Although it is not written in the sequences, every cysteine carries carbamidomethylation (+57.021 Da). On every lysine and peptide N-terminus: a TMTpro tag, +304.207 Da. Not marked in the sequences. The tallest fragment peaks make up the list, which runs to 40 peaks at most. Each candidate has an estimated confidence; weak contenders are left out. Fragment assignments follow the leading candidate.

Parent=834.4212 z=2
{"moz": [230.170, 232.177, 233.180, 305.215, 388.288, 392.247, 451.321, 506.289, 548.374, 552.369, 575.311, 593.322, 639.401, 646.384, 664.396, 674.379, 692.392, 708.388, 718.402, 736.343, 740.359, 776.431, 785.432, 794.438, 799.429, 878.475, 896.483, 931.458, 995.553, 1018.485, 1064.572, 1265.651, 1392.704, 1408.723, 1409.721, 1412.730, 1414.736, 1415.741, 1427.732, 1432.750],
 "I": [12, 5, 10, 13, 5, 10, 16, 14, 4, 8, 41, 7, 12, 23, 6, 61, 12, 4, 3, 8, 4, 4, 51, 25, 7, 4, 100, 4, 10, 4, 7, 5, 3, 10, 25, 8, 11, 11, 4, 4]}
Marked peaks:
* 451.321 = y1
* 552.369 = y2
* 639.401 = y3
* 799.429 = y4
* 896.483 = y5
* 995.553 = y6
* 392.247 = b1
* 506.289 = b2
* 878.475 = y5-H2O
* 1064.572 = y7-H3PO4
* 575.311 = b3-H3PO4
* 674.379 = b4-H3PO4
* 931.458 = b6-H3PO4
* 785.432 = precursor-H3PO4(2+)
* 305.215 = cleaved tag
Candidate sequences:
1. SNS[Phospho]VPCSTK, 0.99
Formula: C54[13C]14H117N14[15N]4O25PS
Calculated mass: 1666.8247 Da
Error: +1.9 ppm
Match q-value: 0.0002
Protein's organism: Homo sapiens

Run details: Derived from Homo sapiens. Sample conditions: strain: HEC-50B; material: cells; time: 12 days culture; extract: phosphopeptides (Fe-NTA enrichment); mixed conditions: wild type and MAPK14 knockout, 2D monolayer and 3D spheroid; fraction: 4. The peptides come from proteins digested with trypsin. Instrument used: Orbitrap Exploris 480. Fragmentation used: HCD.